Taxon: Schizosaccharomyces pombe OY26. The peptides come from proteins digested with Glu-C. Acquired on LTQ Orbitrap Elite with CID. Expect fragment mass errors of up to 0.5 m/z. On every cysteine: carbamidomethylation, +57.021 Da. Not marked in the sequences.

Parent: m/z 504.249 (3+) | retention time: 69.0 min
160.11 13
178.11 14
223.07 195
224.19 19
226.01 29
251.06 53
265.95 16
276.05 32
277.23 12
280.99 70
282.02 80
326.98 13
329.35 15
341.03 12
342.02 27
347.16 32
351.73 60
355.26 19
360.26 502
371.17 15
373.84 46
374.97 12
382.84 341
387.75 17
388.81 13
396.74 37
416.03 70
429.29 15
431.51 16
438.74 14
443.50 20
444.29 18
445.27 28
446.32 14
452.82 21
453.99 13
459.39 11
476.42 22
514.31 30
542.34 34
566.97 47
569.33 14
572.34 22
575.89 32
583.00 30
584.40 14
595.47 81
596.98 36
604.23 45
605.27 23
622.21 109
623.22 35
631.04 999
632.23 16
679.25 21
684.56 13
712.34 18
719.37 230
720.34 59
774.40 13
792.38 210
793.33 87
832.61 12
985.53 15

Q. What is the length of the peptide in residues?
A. The peptide has 13 residues.

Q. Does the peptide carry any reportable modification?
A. Negative.

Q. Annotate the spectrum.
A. a2 (223.07) | b2 (251.06) | y2 (276.05) | y3 (347.16) | y6^2+ (360.26) | b7^2+ (396.74) | b8^2+ (445.27) | y9^2+ (566.97) | y10^2+ (595.47) | y5-H2O (604.23) | y5 (622.21) | y5 isotope (623.22) | y11^2+ (631.04) | b6 (679.25) | y6 (719.37) | y6 isotope (720.34) | b7 (792.38) | b7 isotope (793.33)

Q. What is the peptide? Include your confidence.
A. SYAGHYIPQFAKE 0.99

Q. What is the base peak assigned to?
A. m/z 631.04 = y11^2+; the last 11 residues (AGHYIPQFAKE), charge 2+.

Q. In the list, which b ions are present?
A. b2, b6, b7 and b8.

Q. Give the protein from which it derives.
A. Carboxypeptidase Y (cpy1, O13849), residues 715 to 727.

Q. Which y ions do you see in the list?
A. y2, y3, y5, y6, y9, y10 and y11.